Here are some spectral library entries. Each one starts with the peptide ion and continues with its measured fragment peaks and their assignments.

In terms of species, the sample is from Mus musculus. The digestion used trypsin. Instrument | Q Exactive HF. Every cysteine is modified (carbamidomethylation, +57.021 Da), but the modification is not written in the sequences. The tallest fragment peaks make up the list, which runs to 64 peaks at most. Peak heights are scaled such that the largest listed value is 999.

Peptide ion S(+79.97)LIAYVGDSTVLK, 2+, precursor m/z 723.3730
[1052.5693] 999 "y10"
[296.1986] 842 "b3-H3PO4"
[719.3992] 652 "y7"
[268.2037] 476
[981.5315] 441 "y9"
[394.1757] 430 "b3"
[367.2368] 359 "b4-H3PO4"
[818.4618] 347 "y8"
[802.4225] 221
[155.1196] 208
[547.3596] 184
[183.1167] 177 "b2-H3PO4"
[253.1003] 176 "a2"
[819.4829] 168
[129.1045] 153 "y1-H2O"
[136.0780] 146 "imm. Y"
[281.0958] 144 "b2"
[366.1856] 142 "a3"
[915.5071] 126
[456.3022] 119
[530.3057] 116 "b5-H3PO4"
[147.1152] 114 "y1"
[207.1167] 112
[557.8065] 107
[173.1306] 107 "internal TV-CO"
[201.1264] 103 "internal TV"
[606.7998] 103
[215.1425] 97
[1015.5184] 90
[175.1217] 90
[703.7656] 88
[442.1981] 86
[120.0826] 86
[916.4949] 83
[260.2016] 83 "y2"
[523.2621] 83
[235.1112] 76 "internal AY"
[492.2615] 74
[216.1028] 73
[629.3785] 73
[659.1039] 71
[185.1345] 67
[181.1006] 63
[197.1342] 56
[130.0879] 56 "y1-NH3"
[393.3913] 54
[183.1523] 53
[158.0952] 52
[103.0412] 51
[286.1035] 50
[256.5369] 49
[294.1843] 49
[164.9655] 48
[257.3254] 47
[235.1484] 46
[117.8347] 40
Match probability: 99%

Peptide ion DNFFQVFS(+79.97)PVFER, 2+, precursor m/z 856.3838
[863.4479] 999 "y7-H3PO4"
[230.0790] 719 "b2"
[647.3558] 625 "y5"
[962.5174] 563 "y8-H3PO4"
[120.0820] 306 "imm. F"
[716.3848] 295 "y6-H3PO4"
[377.1482] 249 "b3"
[1073.5745] 247
[1237.6602] 165 "y10-H3PO4"
[451.2376] 138 "y3"
[873.4568] 110
[1090.5715] 105 "y9-H3PO4"
[1091.5945] 99
[276.1386] 97 "internal FQ"
[961.4294] 96 "y7"
[751.3673] 95
[1171.5322] 89 "y9-NH3"
[185.0586] 86
[846.4620] 85
[729.6095] 80
[267.1532] 80
[715.0750] 79
[423.2125] 78
[357.1523] 72
[755.4873] 72
[708.8773] 67
[123.0826] 65
[202.0846] 58 "a2"
[346.2344] 54
[304.1648] 54 "y2"
[213.0544] 52 "b2-NH3"
[153.0935] 51
[115.5921] 47
[964.5209] 47
[117.4103] 46
[123.0438] 46
[185.0428] 46
[130.5298] 44
[124.2248] 42
[102.7359] 39
Match probability: 99%

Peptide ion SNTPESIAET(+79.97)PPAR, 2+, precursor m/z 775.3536
[440.2641] 999 "y4"
[1234.5925] 858
[885.4433] 827
[954.4667] 539
[129.1032] 523
[1449.7217] 451
[1067.5530] 385
[485.2864] 345
[386.2053] 224
[1332.6055] 215
[659.3491] 196
[1252.6600] 179
[202.0840] 168 "b2"
[821.3500] 152 "y7"
[227.1042] 145
[723.3800] 145 "y7-H3PO4"
[982.4692] 128
[1149.6108] 124 "y11-H3PO4"
[1432.7313] 119
[1138.5831] 113
[726.3824] 112
[199.1120] 111
[1069.6021] 110
[618.8208] 110
[923.5101] 108 "y9-H3PO4"
[234.1469] 104
[315.1728] 103
[788.4059] 100
[287.1416] 99
[297.1619] 98
[175.1225] 97 "y1"
[1021.4971] 96
[572.3323] 87
[216.1389] 85
[296.1306] 83
[232.1450] 82
[660.3639] 82
[822.3744] 81
[624.3009] 80 "y11^2"
[652.3514] 75 "y6-H3PO4"
[1052.4753] 75
[1236.6204] 75
[936.4553] 71
[523.3065] 70 "y5-H3PO4"
[724.3926] 69
[728.3966] 69
[934.4471] 67 "y8"
[477.7446] 66
[173.1319] 64
[867.4495] 62
[1216.6108] 62
[216.1020] 61
[358.2146] 60
[314.1402] 58
[147.1152] 57
[1207.6638] 56
[347.2354] 56
[401.2464] 56
[409.2145] 56
[186.0906] 55
[303.1339] 54 "b3"
[310.1449] 53
[1139.6038] 53
[183.1525] 51
Match probability: 99%

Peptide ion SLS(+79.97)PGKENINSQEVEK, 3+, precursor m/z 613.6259
[173.1303] 999 "a2"
[1471.7400] 767 "y13"
[833.4030] 717 "y7"
[719.3582] 539 "y6"
[201.1250] 330 "b2"
[1540.7583] 327 "y14-H3PO4"
[129.1032] 274 "y1-H2O"
[1317.6661] 272 "y11"
[1189.5814] 192 "y10"
[504.2723] 177 "y4"
[375.2254] 173 "y3"
[276.1574] 170 "y2"
[270.1464] 164 "b3-H3PO4"
[147.1140] 160 "y1"
[816.3790] 143 "y7-NH3"
[258.1506] 137
[1471.7708] 136
[1455.7534] 133
[526.2652] 131 "internal PGKEN"
[595.2874] 131 "y10^2"
[795.4007] 124 "b8-H3PO4"
[130.0869] 111 "y1-NH3"
[224.1048] 107
[1060.5330] 102 "y9"
[946.5018] 100 "y8"
[680.3873] 97
[459.1855] 97 "internal NSQE"
[368.1311] 94
[615.3101] 92 "y5-NH3"
[708.3844] 92
[639.3494] 90 "internal PGKENI"
[663.3567] 87
[1568.7695] 81
[762.3771] 79
[240.1364] 79
[727.8665] 77 "y13-NH3^2"
[687.8497] 76 "y12^2"
[632.3257] 75 "y5"
[893.3998] 74
[140.0132] 67
[486.2662] 66
[611.3649] 65
[762.8890] 62
[412.2279] 61
[283.1828] 60
[761.8981] 60
[345.1492] 54
[186.1281] 52
[578.2714] 51
[796.4161] 51
[102.0568] 49 "imm. E"
[216.1019] 49
[688.3644] 45
[509.2457] 44
[727.3777] 44 "y13-H2O^2"
[139.0888] 44
[815.4062] 42
[680.3625] 42
[753.3970] 41
[183.1164] 41 "b2-H2O"
[894.3894] 41
[167.0847] 39
[806.3900] 39
[128.1093] 38
Match probability: 95%